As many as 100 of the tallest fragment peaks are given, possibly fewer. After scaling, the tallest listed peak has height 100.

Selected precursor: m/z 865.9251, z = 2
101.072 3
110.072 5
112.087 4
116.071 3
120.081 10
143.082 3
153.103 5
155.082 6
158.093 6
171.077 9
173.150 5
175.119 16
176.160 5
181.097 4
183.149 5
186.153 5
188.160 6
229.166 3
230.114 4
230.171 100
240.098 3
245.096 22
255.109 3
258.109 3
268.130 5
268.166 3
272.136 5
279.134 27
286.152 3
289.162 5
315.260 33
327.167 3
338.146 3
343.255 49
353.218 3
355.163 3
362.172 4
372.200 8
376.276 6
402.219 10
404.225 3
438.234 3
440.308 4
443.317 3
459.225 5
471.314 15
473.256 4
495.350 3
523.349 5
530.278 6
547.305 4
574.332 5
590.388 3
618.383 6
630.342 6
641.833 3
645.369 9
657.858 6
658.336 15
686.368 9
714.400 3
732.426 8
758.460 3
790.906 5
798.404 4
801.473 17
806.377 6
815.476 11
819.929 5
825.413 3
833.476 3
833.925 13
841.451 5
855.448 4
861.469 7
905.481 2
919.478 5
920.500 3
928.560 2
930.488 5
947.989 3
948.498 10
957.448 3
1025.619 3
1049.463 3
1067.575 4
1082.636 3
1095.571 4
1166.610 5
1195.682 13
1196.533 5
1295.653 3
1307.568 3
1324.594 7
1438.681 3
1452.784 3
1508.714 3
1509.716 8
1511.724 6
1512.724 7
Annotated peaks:
mz,ion
175.12,y1
289.16,y2
343.26,b1
471.31,b2
618.38,b3
732.43,b4
861.47,b5
948.50,b6
1095.57,b7
1166.61,b8
1295.65,b9
158.09,y1-NH3
272.14,y2-NH3
372.20,y3-CH4SO
806.38,y7-CH4SO
1049.46,y9-CH4SO
1196.53,y10-CH4SO
1324.59,y11-CH4SO
930.49,b6-H2O
315.26,a1
443.32,a2
590.39,a3
833.48,a5
920.50,a6
1067.58,a7
833.93,parent-CH4SO 2+
101.07,imm Q
112.09,imm R-NH3
120.08,imm F
230.17,tag ion
Matches: {"[+229.1629]-IQFNESFAEM[+15.9949]NR": "99%"}
Modifications: a TMT 6/10/11-plex tag on the N-terminus and oxidation on M10
Formula: C72[13C]4H116N19[15N]O24S
Calculated mass: 1729.8297 Da
Mass error: +3.5 ppm
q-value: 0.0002
Observed mass: 1729.836 Da

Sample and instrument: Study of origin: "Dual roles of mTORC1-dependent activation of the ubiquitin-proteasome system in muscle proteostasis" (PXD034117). The material is from Mus musculus. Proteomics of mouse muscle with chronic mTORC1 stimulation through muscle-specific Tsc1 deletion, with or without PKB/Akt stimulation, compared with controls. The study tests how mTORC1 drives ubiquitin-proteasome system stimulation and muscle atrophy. Sample conditions: material: skeletal muscle. Proteolysis: trypsin. The mass spectrometer was Q Exactive HF.